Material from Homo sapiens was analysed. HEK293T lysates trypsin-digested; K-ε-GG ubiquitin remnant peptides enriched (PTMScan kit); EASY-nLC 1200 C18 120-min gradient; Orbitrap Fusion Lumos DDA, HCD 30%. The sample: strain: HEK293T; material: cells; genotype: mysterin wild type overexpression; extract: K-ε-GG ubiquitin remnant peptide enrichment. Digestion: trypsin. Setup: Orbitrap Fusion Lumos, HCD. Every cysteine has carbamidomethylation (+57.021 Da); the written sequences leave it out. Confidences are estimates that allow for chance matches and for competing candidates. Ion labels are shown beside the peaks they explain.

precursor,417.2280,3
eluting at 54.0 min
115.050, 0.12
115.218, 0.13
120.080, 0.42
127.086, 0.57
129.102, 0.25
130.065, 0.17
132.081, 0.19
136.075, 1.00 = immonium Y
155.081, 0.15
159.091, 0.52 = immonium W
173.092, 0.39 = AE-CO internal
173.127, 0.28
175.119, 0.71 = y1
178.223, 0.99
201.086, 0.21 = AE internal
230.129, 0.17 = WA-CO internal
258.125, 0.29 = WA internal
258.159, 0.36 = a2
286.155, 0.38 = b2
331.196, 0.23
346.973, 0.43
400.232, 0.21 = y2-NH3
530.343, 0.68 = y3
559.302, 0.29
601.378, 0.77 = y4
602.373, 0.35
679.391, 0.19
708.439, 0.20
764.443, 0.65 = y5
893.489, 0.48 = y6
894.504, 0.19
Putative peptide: VWAEYALK(+114.04)R
Certainty: 99%
Modified residues: a diglycine remnant of ubiquitin on K8
Precursor mass error: +0.5 ppm
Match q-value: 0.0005
Source protein: Pre-mRNA-processing-splicing factor 8 (PRPF8, Q6P2Q9)
Protein positions: 1385-1393
Protein's organism: Homo sapiens